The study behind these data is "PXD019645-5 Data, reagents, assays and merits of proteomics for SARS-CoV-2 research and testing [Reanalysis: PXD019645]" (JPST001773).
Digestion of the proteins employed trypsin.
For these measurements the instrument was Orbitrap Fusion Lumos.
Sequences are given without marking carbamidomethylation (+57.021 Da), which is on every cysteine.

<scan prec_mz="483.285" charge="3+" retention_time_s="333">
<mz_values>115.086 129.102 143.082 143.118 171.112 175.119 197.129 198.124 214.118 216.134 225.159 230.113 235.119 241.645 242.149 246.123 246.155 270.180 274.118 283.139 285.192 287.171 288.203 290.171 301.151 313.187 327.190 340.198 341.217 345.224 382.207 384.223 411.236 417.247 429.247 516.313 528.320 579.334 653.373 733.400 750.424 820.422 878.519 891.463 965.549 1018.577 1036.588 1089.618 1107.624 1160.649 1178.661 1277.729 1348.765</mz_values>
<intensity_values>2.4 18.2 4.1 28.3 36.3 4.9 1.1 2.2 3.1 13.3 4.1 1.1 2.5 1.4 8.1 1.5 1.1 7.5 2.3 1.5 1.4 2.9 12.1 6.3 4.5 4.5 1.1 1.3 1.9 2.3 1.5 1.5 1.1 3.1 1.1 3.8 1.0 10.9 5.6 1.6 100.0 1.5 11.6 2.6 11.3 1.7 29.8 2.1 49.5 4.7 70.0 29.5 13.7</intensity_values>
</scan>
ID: VAVAAASKPHVEIR, 99%
Modifications: none; Chemical formula: C64H110N20O18; Theoretical neutral mass: 1446.8307 Da; Explained intensity: 89%; Backbone bonds with an ion: 13 of 13
Peak identities: internal-AA-CO (115.086), internal-AA (143.082), a_2 (143.118), b_2 (171.112), y_1 (175.119), internal-SK-H2O (198.124), internal-AAA (214.118), internal-SK (216.134), internal-AAS (230.113), internal-PH (235.119), internal-AVA (242.149), b_3 (270.180), internal-ASK (287.171), y_2 (288.203), internal-AAAS (301.151), internal-SKP (313.187), y_5 2+ (327.190), b_4 (341.217), internal-ASKP (384.223), y_3 (417.247), y_4 (516.313), y_5 (653.373), y_6-NH3 (733.400), y_6 (750.424), y_7 (878.519), y_8 (965.549), y_9-H2O (1018.577), y_9 (1036.588), y_10-H2O (1089.618), y_10 (1107.624), b_12 (1160.649), y_11 (1178.661), y_12 (1277.729), y_13 (1348.765)